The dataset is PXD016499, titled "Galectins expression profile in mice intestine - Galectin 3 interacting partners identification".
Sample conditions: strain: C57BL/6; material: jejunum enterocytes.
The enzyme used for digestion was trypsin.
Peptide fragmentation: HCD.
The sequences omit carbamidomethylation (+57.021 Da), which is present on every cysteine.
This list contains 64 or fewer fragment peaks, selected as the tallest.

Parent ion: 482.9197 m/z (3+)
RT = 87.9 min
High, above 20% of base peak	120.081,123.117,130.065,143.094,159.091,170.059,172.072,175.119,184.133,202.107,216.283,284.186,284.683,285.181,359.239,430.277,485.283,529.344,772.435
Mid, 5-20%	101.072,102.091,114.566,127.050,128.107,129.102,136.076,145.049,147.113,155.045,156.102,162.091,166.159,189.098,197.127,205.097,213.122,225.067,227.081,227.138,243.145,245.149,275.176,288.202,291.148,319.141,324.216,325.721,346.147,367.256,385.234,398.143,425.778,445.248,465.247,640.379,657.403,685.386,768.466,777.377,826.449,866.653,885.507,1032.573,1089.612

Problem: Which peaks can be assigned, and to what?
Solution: y4 430.277, imm. F 120.081, y5 529.344, y1 175.119, b2 172.072, y3 359.239, y7 772.435, imm. W 159.091, y8 885.507, y2 288.202, y6 657.403, b2-NH3 155.045, y9 1032.573, b4-NH3 398.143, y6-NH3 640.379, y10 1089.612, imm. Q 101.072

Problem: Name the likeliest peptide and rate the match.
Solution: GNWGFLDQVAALR, confident, 99%

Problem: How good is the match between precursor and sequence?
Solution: A theoretical m/z of 482.9211 puts the error at -3.0 ppm.